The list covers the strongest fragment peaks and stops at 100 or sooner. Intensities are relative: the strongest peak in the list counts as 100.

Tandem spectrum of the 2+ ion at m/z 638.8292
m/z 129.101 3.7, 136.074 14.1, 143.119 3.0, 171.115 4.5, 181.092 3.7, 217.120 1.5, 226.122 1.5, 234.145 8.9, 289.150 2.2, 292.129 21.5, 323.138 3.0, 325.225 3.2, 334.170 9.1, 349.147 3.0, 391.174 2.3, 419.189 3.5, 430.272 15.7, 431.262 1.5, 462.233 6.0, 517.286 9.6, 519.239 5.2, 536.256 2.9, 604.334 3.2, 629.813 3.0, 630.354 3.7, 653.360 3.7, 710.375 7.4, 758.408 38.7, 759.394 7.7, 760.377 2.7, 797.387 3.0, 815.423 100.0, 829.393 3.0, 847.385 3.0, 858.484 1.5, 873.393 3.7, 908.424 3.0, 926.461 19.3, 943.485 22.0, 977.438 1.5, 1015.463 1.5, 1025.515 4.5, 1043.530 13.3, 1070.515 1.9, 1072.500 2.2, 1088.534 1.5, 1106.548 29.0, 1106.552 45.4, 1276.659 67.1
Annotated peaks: 136.074 Imm-Y, 143.119 a2, 171.115 b2, 217.120 y2-NH3, 234.145 y2, 292.129 int YQ, 325.225 int PVK, 334.170 b3, 430.272 y4, 462.233 b4, 604.334 y6, 629.813 precursor-H2O 2+, 758.408 y8, 760.377 b8, 815.423 y9, 829.393 b9-H2O, 847.385 b9, 926.461 y10-NH3, 943.485 y10, 1025.515 b11-H2O, 1043.530 b11, 1088.534 y11-H2O, 1106.548 y11, 1276.659 precursor
Putative peptide: AVYQGPGSSPVKS
Confidence: 0.99
Modifications: none
Chemical formula: C56H89N15O19
Monoisotopic mass: 1275.6459 Da
Intensity explained: 76%
Bonds covered: 8 of 12
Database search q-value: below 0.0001

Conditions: The protease used was trypsin.